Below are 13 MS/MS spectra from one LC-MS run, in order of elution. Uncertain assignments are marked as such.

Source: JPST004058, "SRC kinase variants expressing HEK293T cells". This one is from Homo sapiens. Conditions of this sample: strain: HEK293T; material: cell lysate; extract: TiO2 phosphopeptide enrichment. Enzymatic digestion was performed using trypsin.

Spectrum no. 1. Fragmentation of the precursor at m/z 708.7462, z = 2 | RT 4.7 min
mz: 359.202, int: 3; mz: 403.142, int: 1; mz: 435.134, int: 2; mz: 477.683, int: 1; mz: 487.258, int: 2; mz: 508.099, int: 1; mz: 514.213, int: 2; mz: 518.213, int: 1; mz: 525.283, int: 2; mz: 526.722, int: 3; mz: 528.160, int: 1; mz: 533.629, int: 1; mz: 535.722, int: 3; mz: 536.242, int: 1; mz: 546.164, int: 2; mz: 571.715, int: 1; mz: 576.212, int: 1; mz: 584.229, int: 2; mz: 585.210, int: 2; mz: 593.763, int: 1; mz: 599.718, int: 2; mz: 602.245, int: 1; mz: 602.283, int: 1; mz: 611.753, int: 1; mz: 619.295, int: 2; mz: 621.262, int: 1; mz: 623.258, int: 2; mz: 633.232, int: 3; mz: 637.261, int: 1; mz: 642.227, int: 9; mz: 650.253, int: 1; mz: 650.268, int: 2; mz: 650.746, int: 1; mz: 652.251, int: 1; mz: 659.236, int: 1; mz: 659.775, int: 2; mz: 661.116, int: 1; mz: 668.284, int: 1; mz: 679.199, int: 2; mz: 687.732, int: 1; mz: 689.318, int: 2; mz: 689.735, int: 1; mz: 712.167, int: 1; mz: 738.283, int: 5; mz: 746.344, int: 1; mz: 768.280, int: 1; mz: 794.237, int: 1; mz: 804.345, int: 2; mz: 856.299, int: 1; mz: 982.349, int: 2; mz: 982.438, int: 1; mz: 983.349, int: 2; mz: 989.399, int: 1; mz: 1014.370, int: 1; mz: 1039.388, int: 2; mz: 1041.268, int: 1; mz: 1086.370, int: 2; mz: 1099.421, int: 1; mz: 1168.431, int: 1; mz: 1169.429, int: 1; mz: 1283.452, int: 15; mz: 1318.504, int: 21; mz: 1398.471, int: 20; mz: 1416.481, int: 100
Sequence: SDQDS(+79.97)DSDQPSR 85%
Assignments: 359.202 [y(3)], 487.258 [y(4)], 602.283 [y(5)], 689.318 [y(6)], 804.345 [y(7)], 1041.268 [b(9)-NH3], 1086.370 [y(9)], 1416.481 [p]

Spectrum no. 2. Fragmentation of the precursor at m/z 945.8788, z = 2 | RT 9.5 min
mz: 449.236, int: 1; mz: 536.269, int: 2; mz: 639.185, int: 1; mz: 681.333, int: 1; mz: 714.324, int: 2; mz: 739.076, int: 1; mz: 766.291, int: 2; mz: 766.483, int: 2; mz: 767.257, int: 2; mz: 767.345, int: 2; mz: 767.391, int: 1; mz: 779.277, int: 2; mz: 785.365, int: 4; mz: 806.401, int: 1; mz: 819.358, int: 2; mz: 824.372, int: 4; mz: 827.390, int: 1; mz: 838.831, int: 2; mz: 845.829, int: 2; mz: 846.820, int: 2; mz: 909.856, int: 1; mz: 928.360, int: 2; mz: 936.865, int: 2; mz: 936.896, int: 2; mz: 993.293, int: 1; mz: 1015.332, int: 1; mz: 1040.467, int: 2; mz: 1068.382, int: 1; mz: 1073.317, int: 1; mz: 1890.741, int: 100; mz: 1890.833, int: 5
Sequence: LSSSM(+15.99)Y(+79.97)SSQGSSGSSQSK 35%; else LSSSM(+15.99)YS(+79.97)SQGSSGSSQSK 15%; else LSSSM(+15.99)YSS(+79.97)QGSSGSSQSK 15%; else LSSS(+79.97)M(+15.99)YSSQGSSGSSQSK 10%
The fragments leave the site open.
Assignments (top candidate): 449.236 [y(4)], 536.269 [y(5)], 767.345 [y(8)], 824.372 [y(9)], 845.829 [y(16)²⁺], 936.865 [p-H2O²⁺], 1890.741 [p]

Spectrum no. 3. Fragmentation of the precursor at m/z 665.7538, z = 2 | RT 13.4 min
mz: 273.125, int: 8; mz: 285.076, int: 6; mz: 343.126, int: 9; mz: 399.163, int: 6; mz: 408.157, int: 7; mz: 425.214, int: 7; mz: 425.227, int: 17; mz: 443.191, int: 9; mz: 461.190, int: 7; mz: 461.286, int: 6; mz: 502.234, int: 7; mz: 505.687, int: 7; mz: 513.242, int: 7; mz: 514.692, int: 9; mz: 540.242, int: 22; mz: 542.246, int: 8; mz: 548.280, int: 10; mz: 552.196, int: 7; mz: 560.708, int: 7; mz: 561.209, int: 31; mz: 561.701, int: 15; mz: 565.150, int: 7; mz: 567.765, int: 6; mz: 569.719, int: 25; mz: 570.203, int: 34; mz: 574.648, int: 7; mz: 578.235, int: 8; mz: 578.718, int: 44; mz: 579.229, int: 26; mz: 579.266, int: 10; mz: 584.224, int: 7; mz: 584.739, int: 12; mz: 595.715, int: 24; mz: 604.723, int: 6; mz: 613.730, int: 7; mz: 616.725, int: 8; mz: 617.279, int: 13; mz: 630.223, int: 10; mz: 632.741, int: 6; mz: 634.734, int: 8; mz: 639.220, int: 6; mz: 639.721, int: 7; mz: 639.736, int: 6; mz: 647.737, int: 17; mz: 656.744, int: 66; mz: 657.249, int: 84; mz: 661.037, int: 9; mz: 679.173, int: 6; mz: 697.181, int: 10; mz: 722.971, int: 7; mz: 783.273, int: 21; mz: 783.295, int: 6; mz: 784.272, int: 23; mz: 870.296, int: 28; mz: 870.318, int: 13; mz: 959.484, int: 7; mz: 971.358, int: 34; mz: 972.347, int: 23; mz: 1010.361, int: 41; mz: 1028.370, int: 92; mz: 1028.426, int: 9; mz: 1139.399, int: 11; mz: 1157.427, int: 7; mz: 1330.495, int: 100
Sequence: SSQGTSY(+79.97)DSYR 99%
Assignments: 343.126 [b(4)-NH3], 425.214 [y(3)], 443.191 [b(5)-H2O], 461.190 [b(5)], 505.687 [y(8)-H2O²⁺], 514.692 [y(8)²⁺], 540.242 [y(4)], 569.719 [y(9)-H2O²⁺], 570.203 [y(9)-NH3²⁺], 578.718 [y(9)²⁺], 613.730 [y(10)-NH3²⁺], 656.744 [p-H2O²⁺], 657.249 [p-NH3²⁺], 783.273 [y(5)], 870.296 [y(6)], 971.358 [y(7)], 1010.361 [y(8)-H2O], 1028.370 [y(8)], 1139.399 [y(9)-NH3], 1330.495 [p]

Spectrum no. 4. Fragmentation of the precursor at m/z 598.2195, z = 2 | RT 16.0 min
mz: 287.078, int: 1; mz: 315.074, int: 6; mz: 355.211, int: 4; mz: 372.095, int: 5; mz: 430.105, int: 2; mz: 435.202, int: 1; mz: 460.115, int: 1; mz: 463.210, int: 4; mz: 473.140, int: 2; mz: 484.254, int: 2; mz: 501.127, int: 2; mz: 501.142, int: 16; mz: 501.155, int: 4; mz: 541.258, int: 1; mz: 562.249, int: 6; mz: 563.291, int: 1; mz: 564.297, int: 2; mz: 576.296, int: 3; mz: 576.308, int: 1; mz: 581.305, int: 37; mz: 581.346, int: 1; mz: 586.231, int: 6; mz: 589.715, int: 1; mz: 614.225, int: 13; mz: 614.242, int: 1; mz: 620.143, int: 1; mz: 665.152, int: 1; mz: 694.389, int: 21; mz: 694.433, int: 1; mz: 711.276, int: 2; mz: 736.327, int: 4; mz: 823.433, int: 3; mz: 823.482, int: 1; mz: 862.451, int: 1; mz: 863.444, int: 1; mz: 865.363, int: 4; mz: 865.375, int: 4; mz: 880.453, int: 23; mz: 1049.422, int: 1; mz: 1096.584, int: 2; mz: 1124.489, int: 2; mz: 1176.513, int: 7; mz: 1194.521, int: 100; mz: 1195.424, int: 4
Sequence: SY(+79.97)EC(+57.02)LQC(+57.02)R 45%; else S(+79.97)YEC(+57.02)LQC(+57.02)R 45%
The fragments leave the site open.
Assignments (top candidate): 460.115 [b(3)], 463.210 [y(3)], 576.296 [y(4)], 589.715 [p-NH3²⁺], 620.143 [b(4)], 736.327 [y(5)], 865.363 [y(6)], 1195.424 [p]

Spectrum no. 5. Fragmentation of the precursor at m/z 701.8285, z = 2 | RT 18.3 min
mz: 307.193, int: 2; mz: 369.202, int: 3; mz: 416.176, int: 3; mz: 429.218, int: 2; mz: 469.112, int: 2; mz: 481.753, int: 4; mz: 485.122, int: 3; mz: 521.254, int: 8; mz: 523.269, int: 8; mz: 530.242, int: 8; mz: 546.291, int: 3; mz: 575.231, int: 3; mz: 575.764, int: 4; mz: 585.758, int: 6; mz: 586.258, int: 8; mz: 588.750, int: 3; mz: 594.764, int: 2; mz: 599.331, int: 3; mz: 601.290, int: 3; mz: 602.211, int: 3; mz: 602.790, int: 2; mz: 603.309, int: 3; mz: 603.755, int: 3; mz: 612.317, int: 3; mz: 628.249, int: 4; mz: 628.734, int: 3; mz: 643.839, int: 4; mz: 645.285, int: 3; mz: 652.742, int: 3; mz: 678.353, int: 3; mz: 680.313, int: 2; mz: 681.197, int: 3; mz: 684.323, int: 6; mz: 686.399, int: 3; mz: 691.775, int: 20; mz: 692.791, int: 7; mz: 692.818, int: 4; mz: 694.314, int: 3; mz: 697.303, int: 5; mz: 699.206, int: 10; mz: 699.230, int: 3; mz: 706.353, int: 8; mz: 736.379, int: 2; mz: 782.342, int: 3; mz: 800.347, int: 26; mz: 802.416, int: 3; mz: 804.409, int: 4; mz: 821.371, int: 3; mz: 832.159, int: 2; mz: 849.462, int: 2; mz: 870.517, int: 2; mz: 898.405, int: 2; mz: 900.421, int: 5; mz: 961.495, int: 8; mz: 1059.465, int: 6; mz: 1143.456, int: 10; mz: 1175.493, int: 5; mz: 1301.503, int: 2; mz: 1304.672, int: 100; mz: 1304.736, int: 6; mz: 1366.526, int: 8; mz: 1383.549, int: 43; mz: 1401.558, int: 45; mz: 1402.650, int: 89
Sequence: LTEPQHGLGS(+79.97)QR 90%
Assignments: 429.218 [y(4)-H3PO4], 530.242 [y(9)²⁺], 585.758 [y(10)-H2O²⁺], 586.258 [y(10)-H2O²⁺+i], 594.764 [y(10)²⁺], 599.331 [y(6)-H3PO4], 645.285 [y(11)²⁺], 678.353 [a(6)], 692.818 [p-H2O²⁺], 697.303 [y(6)], 706.353 [b(6)], 736.379 [y(7)-H3PO4], 961.495 [y(9)-H3PO4], 1059.465 [y(9)], 1402.650 [p]

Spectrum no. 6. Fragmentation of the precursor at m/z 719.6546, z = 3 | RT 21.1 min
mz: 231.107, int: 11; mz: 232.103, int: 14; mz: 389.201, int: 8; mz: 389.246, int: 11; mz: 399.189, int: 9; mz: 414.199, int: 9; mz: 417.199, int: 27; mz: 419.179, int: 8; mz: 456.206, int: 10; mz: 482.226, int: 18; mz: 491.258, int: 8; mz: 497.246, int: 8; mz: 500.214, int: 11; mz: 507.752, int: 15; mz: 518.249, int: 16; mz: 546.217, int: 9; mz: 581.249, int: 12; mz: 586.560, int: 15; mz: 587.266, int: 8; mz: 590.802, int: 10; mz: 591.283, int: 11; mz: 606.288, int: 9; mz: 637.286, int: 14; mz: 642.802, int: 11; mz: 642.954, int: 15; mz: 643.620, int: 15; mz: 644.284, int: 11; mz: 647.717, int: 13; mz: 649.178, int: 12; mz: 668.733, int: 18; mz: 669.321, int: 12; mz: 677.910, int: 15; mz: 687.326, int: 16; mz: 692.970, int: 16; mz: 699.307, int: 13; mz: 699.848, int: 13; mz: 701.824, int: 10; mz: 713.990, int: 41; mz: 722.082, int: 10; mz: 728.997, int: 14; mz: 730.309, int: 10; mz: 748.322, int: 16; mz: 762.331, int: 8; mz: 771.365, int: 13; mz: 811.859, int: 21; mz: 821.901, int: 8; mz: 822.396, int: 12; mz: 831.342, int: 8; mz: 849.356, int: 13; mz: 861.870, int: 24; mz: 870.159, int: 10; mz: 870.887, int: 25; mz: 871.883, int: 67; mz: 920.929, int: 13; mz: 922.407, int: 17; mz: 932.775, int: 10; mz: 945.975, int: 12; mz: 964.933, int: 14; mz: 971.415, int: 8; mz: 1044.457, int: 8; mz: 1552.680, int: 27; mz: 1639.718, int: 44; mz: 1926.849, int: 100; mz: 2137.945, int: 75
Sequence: TESVTSGPMSPEGSPSKS(+79.97)PSK 30%; else TESVTSGPMSPEGS(+79.97)PSKSPSK 25%; else TESVTSGPMSPEGSPS(+79.97)KSPSK 15%; else TESVTSGPMS(+79.97)PEGSPSKSPSK 10%
The fragments leave the site open.
Assignments (top candidate): 399.189 [b(4)-H2O], 417.199 [b(4)], 518.249 [b(5)], 587.266 [b(6)-H2O], 642.954 [y(19)³⁺], 644.284 [b(7)-H2O], 713.990 [p-NH3³⁺], 748.322 [y(14)²⁺], 771.365 [y(16)-H3PO4²⁺], 811.859 [y(16)-NH3²⁺], 821.901 [y(17)-H3PO4²⁺], 822.396 [y(17)-H3PO4²⁺+i], 861.870 [y(17)-H2O²⁺], 870.887 [y(17)²⁺], 1552.680 [y(15)], 1639.718 [y(16)], 1926.849 [y(19)]

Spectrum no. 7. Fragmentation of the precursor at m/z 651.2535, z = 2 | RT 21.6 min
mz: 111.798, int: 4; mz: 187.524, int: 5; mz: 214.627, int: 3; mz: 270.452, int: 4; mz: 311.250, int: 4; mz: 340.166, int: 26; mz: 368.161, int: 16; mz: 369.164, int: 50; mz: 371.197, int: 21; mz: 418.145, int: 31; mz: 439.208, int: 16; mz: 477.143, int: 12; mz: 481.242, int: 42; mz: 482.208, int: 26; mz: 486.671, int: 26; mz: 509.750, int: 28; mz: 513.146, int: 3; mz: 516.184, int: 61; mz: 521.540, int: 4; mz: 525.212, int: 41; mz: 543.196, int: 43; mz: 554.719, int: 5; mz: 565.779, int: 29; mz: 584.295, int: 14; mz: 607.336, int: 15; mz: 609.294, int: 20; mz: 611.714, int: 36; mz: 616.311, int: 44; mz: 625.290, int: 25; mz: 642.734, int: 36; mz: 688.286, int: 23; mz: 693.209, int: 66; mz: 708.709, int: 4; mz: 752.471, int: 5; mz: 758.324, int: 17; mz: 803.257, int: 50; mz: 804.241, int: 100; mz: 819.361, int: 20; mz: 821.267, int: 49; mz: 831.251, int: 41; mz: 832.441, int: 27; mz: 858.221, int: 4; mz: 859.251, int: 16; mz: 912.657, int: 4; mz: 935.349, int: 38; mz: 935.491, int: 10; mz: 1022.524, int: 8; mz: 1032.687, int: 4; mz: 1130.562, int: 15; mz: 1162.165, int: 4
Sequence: (-17.03)-QAANLQDC(+57.02)Y(+79.97)R 90%
Assignments: 368.161 [b(4)], 418.145 [y(2)], 481.242 [b(5)], 516.184 [y(7)-NH3²⁺], 609.294 [b(6)], 642.734 [p-NH3²⁺], 693.209 [y(4)], 803.257 [y(5)-H2O], 804.241 [y(5)-NH3], 821.267 [y(5)]

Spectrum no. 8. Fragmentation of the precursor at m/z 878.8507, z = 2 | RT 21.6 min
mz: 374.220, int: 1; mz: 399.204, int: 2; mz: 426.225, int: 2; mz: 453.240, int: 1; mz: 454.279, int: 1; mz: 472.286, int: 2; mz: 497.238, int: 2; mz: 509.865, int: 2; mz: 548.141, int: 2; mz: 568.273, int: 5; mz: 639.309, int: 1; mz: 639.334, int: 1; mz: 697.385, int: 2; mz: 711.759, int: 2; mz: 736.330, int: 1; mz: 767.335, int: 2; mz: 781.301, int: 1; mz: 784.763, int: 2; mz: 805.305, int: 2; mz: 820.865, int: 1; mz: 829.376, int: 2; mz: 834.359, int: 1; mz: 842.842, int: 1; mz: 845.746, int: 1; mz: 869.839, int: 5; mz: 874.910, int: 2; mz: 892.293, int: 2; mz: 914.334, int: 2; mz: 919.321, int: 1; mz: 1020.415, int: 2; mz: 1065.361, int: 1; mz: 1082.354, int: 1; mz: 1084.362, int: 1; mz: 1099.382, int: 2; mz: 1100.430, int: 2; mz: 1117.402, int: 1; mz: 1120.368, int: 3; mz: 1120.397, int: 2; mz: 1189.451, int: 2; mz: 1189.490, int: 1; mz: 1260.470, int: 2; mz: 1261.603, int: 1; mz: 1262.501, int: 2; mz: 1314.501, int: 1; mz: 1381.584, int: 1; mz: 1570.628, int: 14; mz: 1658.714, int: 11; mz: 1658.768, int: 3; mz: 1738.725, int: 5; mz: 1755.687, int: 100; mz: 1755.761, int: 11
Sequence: not identified

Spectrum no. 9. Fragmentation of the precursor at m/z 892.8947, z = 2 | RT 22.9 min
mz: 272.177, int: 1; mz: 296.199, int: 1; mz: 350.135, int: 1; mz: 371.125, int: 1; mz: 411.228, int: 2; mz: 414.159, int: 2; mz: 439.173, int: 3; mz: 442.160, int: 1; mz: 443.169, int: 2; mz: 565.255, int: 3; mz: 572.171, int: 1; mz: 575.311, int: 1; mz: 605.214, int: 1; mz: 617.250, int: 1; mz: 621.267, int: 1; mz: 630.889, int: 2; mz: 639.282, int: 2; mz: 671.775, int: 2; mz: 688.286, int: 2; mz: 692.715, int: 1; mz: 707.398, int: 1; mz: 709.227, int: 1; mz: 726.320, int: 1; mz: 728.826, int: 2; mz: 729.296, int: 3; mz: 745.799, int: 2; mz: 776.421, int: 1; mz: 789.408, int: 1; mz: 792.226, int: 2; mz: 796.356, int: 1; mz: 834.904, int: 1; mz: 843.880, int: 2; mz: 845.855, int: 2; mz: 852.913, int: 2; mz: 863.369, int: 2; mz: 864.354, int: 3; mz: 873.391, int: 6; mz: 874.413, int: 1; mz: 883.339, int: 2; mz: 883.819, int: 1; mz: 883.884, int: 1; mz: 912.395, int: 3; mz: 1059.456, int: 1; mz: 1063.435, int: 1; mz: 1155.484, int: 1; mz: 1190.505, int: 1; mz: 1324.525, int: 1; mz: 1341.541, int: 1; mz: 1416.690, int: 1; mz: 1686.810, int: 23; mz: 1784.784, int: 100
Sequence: (-17.03)-QT(+79.97)PNKQIWLSSPS(+79.97)R 25%; else PVVDGEEGEPHSIS(+79.97)PR 25%; else (-17.03)-QT(+79.97)PNKQIWLSS(+79.97)PSR 10%
Assignments (top candidate): 439.173 [y(3)], 726.320 [y(6)], 873.391 [b(7)], 883.884 [p-H2O²⁺], 912.395 [y(7)], 1059.456 [b(8)], 1784.784 [p]

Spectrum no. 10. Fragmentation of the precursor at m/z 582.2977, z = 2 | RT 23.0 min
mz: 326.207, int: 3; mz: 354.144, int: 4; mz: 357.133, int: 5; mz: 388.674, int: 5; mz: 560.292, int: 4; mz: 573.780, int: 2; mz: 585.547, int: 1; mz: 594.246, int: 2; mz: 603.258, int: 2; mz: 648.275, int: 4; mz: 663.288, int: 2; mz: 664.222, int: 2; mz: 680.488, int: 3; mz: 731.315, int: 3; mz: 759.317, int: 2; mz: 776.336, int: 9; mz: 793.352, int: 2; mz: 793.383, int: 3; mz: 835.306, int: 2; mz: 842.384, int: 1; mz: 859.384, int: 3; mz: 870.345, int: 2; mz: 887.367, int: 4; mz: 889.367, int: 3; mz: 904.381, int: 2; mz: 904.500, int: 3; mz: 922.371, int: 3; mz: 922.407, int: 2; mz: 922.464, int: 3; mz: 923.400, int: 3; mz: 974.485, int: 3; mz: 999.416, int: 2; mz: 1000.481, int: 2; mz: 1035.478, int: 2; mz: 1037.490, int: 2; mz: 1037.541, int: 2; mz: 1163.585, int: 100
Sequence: KLY(+79.97)YQQLK 60%; else KLYY(+79.97)QQLK 40%
The fragments leave the site open.
Assignments (top candidate): 388.674 [b(5)²⁺], 573.780 [p-NH3²⁺], 648.275 [b(4)], 759.317 [b(5)-NH3], 776.336 [b(5)], 887.367 [b(6)-NH3], 904.381 [b(6)], 922.407 [y(6)], 1035.478 [y(7)], 1163.585 [p]

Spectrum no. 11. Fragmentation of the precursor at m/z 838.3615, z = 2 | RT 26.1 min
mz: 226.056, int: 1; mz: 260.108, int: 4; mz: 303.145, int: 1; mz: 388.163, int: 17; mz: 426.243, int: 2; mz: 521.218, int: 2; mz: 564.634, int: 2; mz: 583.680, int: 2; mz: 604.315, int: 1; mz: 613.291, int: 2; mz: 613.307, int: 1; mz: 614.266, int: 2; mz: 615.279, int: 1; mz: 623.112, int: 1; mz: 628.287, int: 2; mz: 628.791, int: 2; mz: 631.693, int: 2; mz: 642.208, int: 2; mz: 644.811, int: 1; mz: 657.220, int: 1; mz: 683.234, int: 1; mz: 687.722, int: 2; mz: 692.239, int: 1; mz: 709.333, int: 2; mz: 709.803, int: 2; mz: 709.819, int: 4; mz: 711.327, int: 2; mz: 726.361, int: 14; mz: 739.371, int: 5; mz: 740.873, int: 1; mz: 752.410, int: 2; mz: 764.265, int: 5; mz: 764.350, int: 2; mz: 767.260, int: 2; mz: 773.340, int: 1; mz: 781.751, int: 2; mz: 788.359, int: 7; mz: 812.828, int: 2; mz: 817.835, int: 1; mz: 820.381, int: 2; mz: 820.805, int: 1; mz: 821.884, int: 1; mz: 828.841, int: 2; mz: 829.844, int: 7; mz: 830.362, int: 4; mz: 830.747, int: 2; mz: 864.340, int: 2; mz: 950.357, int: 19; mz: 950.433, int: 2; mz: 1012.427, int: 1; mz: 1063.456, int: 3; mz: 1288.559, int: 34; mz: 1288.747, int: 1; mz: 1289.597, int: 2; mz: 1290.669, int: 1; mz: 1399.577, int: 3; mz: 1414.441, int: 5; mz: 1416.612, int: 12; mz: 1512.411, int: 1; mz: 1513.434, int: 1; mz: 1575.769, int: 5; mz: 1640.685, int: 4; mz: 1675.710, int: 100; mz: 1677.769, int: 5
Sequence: MQQPQISVY(+79.97)SGSDR 90%
Assignments: 260.108 [b(2)], 388.163 [b(3)], 709.333 [b(6)-NH3], 726.361 [b(6)], 764.265 [y(6)], 829.844 [p-NH3²⁺], 950.357 [y(8)], 1063.456 [y(9)], 1288.559 [y(11)], 1399.577 [y(12)-NH3], 1416.612 [y(12)], 1675.710 [p]

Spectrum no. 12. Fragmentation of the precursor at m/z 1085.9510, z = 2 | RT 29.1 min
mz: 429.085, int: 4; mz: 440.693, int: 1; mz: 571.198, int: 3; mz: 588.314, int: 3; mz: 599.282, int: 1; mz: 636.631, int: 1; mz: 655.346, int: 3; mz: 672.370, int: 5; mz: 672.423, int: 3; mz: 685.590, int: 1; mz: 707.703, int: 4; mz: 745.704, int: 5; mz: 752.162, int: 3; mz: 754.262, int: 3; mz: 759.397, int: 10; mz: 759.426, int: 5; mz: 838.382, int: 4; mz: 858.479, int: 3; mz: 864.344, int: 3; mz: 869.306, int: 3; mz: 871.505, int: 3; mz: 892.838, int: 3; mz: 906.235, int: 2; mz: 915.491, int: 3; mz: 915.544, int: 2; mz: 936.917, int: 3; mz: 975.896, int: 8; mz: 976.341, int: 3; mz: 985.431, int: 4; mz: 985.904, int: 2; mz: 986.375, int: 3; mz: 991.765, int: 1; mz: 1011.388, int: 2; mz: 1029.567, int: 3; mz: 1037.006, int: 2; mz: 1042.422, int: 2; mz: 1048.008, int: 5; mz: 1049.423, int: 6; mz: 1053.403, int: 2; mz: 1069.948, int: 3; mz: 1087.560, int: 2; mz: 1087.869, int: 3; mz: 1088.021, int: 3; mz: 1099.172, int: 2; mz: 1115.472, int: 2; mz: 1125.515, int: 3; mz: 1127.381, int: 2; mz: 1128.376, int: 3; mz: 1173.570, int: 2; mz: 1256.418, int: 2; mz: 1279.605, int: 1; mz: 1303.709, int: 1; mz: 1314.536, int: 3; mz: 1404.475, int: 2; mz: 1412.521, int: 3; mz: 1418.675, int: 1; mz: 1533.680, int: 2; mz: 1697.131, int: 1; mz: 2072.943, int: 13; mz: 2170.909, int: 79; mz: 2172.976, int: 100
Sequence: SIEGT(+79.97)ADDEEEGVSPDTAIR 75%; else S(+79.97)IEGTADDEEEGVSPDTAIR 15%
The fragments leave the site open.
Assignments (top candidate): 655.346 [y(6)-NH3], 672.370 [y(6)], 754.262 [b(7)], 759.397 [y(7)], 858.479 [y(8)], 869.306 [b(8)], 915.491 [y(9)], 936.917 [y(18)-H3PO4²⁺], 985.904 [y(18)²⁺], 1042.422 [y(19)²⁺], 1127.381 [b(10)], 1173.570 [y(11)], 1256.418 [b(11)], 1314.536 [b(13)-H3PO4], 1412.521 [b(13)], 2170.909 [p]

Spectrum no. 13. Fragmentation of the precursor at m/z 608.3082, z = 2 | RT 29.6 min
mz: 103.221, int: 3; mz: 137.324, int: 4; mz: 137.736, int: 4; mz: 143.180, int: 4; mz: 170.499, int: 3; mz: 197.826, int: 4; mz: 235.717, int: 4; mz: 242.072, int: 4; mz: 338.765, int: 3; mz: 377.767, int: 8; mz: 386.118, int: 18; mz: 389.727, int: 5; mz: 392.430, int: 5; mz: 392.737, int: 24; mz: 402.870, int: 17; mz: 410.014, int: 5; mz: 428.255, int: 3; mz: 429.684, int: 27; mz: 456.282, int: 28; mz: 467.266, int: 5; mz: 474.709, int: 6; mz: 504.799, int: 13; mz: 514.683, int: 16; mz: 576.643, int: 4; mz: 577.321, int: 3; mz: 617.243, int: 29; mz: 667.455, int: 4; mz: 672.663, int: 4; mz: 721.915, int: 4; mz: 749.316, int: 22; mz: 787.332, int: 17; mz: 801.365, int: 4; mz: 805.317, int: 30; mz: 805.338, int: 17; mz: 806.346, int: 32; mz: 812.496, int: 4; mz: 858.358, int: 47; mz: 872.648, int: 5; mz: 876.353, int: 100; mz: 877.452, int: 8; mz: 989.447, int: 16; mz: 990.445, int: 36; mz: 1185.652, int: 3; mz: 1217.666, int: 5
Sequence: LIIAGTSAY(+79.97)AR 85%
Assignments: 429.684 [y(8)-H2O²⁺], 805.317 [y(7)], 858.358 [y(8)-H2O], 876.353 [y(8)], 989.447 [y(9)]